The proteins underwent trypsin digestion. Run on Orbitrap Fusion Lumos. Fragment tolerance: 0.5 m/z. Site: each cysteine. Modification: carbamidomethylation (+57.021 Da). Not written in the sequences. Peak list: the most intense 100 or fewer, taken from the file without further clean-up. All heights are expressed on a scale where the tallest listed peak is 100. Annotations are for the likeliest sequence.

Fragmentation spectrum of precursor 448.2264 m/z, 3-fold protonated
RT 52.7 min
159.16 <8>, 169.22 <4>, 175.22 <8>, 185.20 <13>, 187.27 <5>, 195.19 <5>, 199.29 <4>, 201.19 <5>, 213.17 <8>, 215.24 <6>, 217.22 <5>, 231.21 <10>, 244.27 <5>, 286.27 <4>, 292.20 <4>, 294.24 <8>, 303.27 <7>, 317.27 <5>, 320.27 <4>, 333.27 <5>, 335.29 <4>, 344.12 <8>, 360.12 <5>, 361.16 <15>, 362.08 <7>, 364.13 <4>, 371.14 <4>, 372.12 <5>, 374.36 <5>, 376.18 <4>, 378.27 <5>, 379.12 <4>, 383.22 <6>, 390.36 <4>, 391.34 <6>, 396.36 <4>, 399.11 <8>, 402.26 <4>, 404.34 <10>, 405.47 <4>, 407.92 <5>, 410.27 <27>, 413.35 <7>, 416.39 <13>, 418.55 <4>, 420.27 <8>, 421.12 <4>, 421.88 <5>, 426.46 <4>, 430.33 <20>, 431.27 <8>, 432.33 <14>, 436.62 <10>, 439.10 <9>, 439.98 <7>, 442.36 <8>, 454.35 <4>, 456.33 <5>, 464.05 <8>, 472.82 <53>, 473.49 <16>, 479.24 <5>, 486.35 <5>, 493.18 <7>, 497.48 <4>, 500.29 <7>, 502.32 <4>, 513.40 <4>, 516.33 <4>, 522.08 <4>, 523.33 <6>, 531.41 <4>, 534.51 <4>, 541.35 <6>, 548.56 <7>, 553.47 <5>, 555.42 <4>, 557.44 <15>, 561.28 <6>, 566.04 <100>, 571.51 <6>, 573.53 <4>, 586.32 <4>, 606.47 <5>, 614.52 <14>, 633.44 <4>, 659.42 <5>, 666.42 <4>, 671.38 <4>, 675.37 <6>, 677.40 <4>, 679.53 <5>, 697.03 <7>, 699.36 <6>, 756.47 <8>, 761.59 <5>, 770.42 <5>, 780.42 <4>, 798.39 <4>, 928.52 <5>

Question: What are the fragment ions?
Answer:
159.16	imm. W
175.22	y1
185.20	a2
213.17	b2
344.12	y2-NH3
361.16	y2
410.27	y9+++
416.39	y6++
432.33	y3
442.36	parent-H2O+++
472.82	y7++
561.28	y4
566.04	y8++
614.52	y9++
675.37	y5

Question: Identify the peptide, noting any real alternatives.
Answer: DPWLRNEAWR
Probability correct: 99%
Could also be: none

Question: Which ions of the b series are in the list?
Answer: b2.

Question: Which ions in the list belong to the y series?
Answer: y1, y2, y3, y4, y5, y6, y7, y8 and y9.